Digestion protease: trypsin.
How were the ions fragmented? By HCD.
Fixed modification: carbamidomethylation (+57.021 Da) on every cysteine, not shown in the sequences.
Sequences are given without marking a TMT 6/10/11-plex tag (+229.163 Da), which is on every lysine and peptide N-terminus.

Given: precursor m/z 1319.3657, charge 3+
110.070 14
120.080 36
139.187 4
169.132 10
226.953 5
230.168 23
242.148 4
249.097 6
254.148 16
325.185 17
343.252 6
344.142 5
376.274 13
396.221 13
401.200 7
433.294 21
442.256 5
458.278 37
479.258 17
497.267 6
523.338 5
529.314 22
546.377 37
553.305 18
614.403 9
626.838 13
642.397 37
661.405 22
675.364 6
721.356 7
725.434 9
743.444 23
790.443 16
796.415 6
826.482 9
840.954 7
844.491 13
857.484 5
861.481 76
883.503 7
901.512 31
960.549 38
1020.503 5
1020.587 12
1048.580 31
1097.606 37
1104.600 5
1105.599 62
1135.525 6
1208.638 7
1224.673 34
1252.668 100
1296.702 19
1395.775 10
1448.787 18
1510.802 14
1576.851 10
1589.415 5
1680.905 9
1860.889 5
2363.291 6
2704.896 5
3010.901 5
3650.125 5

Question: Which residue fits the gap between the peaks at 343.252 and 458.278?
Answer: With a residue mass of 115.027, aspartate (D) matches the gap of 115.026.

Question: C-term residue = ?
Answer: Lysine [K].

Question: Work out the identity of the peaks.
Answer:
  376.274 y1
  433.294 y2
  546.377 y3
  661.405 y4
  790.443 y5
  861.481 y6
  960.549 y7
  1097.606 y8
  1296.702 y10
  1395.775 y11
  1510.802 y12
  1680.905 y14
  840.954 y14++
  343.252 b1
  458.278 b2
  529.314 b3
  642.397 b4
  743.444 b5
  844.491 b6
  901.512 b7
  1048.580 b8
  1105.599 b9
  1252.668 b10
  1448.787 b12
  1576.851 b14
  1208.638 y9-NH3
  725.434 b5-H2O
  826.482 b6-H2O
  883.503 b7-H2O
  614.403 a4
  1020.587 a8
  1224.673 a10
  254.148 PVG internal
  325.185 PVGA internal
  344.142 DEV internal
  396.221 PVGAA internal
  401.200 DALT internal
  497.267 PVGAAT internal
  110.070 immonium H
  120.080 immonium F
  230.168 intact tag

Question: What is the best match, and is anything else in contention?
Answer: LDALTTGFGFPVGAATLADEVGIDVAQHVAEDLGK
P(correct): 0.99

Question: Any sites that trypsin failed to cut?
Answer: No, none.